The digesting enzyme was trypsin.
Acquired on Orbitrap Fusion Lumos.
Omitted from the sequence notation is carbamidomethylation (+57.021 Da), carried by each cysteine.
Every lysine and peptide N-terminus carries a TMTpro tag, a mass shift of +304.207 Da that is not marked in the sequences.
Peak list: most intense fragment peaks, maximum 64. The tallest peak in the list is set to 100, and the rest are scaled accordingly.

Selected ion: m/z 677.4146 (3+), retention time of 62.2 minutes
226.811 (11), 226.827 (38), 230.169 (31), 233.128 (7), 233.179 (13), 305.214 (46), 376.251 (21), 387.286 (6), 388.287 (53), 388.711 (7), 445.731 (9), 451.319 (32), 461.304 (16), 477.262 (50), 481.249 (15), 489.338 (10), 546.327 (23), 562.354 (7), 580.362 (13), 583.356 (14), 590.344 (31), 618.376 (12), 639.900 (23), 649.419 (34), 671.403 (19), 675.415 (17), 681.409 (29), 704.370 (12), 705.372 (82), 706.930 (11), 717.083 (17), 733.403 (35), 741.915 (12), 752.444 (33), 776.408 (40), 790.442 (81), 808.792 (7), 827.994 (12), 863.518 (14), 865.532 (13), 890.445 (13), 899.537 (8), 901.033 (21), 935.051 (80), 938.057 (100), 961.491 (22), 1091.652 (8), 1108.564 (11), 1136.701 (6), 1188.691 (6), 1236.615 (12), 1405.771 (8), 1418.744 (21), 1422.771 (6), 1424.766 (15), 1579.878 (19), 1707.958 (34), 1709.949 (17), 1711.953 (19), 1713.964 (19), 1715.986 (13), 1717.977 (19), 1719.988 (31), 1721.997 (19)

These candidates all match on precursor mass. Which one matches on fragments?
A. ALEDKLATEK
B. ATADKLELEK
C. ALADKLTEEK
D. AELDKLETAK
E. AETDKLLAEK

ALEDKLATEK, listed as A. Matches (b and y ions) = 15 for A, 4 for B, 5 for C, 11 for D and 4 for E.

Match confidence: 99%
Annotation: 451.32 is y1 +K | 580.36 is y2 +E | 681.41 is y3 +T | 752.44 is y4 +A | 865.53 is y5 +L | 649.42 is y6^2+ +K | 706.93 is y7^2+ +D | 827.99 is y9^2+ +LE | 376.25 is b1 +A | 489.34 is b2 +L | 618.38 is b3 +E | 733.40 is b4 +D | 583.36 is b5^2+ +K | 639.90 is b6^2+ +L | 675.42 is b7^2+ +A | 562.35 is y2-H2O | 305.21 is intact tag